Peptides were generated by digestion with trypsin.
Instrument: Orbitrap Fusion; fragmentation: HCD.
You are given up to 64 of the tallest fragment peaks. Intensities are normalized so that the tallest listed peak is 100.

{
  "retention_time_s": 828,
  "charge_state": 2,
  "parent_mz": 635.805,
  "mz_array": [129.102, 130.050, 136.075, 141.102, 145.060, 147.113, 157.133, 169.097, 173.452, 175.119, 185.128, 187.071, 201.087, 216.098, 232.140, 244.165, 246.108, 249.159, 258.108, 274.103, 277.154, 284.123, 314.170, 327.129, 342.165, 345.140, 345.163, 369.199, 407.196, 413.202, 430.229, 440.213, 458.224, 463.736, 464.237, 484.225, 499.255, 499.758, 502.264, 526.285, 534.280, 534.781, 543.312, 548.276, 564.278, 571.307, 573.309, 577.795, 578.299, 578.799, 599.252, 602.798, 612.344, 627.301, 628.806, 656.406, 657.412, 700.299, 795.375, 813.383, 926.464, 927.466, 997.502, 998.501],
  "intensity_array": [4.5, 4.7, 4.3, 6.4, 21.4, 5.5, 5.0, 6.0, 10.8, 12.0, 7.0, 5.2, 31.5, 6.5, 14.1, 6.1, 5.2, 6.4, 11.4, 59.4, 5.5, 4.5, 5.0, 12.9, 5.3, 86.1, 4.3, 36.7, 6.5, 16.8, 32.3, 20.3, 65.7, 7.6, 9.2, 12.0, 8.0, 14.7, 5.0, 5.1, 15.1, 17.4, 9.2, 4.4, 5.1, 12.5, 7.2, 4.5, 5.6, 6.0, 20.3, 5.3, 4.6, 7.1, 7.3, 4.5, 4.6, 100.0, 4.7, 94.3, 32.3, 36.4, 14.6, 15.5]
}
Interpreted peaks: y1 = 175.12, y2 = 232.14, y3 = 369.20, y4 = 484.23, y5 = 599.25, y6 = 700.30, y7 = 813.38, y7²⁺ = 407.20, y8 = 926.46, y8²⁺ = 463.74, y9 = 997.50, y9²⁺ = 499.26, b2 = 145.06, b3 = 274.10, b4 = 345.14, b5 = 458.22, b6 = 571.31, y7-H2O = 795.38, b4-H2O = 327.13, b5-H2O = 440.21, a3 = 246.11, a5 = 430.23, a6 = 543.31, internal AL-CO = 157.13, internal AL = 185.13, internal GE = 187.07, internal EA = 201.09, internal GEA = 258.11, internal EAL = 314.17, y8+i = 927.47, y9+i = 998.50
Likeliest peptide: SGEALITDDHGR - 99%
PTMs: none
Chemical formula: C51H83N17O21
Theoretical neutral mass: 1269.5949 Da
Matched intensity: 78%
Cleavages seen: 10 of 11
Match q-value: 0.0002
Precursor neutral mass: 1269.595 Da